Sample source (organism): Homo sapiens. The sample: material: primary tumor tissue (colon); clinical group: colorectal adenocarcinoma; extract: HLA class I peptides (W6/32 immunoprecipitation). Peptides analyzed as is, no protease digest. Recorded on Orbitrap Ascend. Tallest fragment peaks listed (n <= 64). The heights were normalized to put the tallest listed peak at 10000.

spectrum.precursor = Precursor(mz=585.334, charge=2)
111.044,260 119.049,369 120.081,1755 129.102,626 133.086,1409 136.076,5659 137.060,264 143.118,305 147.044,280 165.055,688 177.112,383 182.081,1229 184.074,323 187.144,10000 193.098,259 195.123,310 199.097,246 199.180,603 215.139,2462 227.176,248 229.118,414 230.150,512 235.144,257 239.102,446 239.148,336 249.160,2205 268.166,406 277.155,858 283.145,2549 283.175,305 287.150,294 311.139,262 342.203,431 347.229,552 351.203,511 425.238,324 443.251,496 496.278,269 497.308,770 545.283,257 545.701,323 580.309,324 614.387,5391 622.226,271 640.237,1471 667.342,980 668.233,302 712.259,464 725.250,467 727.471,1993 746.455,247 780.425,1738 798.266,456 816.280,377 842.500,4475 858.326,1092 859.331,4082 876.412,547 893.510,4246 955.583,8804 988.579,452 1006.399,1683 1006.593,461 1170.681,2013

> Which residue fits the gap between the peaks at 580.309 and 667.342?
Subtraction gives 87.033, which matches the residue mass of serine (S) (87.032).

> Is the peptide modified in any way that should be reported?
The answer is no.

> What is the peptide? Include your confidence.
YLLLSRLEY
Confidence in the match: 0.99
Also possible: n/a

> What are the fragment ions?
136.076: imm Y, 893.510: y7, 249.160: a2, 780.425: y6, 182.081: y1, 667.342: y5, 277.155: b2, 1006.593: y8, 988.579: b8, 580.309: y4, 746.455: b6
Probable second peptide in the scan: TLIDLPGITKV (2+, m/z 585.36): 215.139: b2, 347.229: y3, 443.251: b4, 614.387: y6, 727.471: y7, 842.500: y8, 955.583: y9